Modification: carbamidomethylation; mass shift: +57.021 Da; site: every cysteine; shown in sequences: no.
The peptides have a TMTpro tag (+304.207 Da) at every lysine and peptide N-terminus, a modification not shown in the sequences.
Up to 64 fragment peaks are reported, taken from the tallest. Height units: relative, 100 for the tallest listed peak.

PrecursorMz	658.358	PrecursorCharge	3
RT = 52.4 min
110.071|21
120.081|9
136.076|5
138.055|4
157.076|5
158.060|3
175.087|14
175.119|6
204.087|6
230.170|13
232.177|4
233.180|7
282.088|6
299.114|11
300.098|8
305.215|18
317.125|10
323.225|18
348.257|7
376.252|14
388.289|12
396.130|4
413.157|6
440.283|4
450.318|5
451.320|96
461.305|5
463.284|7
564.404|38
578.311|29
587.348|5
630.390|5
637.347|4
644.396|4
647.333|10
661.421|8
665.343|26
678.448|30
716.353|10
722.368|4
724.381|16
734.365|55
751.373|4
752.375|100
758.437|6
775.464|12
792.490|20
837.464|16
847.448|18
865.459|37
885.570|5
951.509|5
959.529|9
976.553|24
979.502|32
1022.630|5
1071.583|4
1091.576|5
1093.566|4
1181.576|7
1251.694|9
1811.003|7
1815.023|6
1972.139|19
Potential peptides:
1. ASDSSINW[Oxidation]NNLK, strong
Modifications: oxidation on W8
Calculated mass: 1972.0511 Da
Intensity explained: 67%
Backbone bonds with an ion: 11 of 11
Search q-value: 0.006
Neutral mass: 1972.052 Da
Peaks accounted for:
ion	m/z
b5	752.375
y1	451.320
b5-H2O	734.365
y2	564.404
b6	865.459
b7	979.502
y3	678.448
b3	578.311
b4	665.343
y4	792.490
intact tag	305.215
b6-H2O	847.448
a6	837.464
a5	724.381
b1	376.252
y4-NH3	775.464
b4-H2O	647.333
internal NW[Oxidation]	317.125
y3-NH3	661.421
a1	348.257
b2	463.284
b8	1181.576
a7	951.509
y6-NH3	1091.576
a4	637.347

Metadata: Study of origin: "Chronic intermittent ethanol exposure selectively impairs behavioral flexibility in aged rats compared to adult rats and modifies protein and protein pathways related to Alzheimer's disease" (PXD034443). The origin of the sample is Rattus norvegicus. Experimental condition: material: hippocampus; time: aged (70 weeks old at start); tmt mix: ethanol gavage and water gavage rats; fraction: 3. Proteins were cut into peptides with trypsin. The spectra were recorded on Q Exactive HF.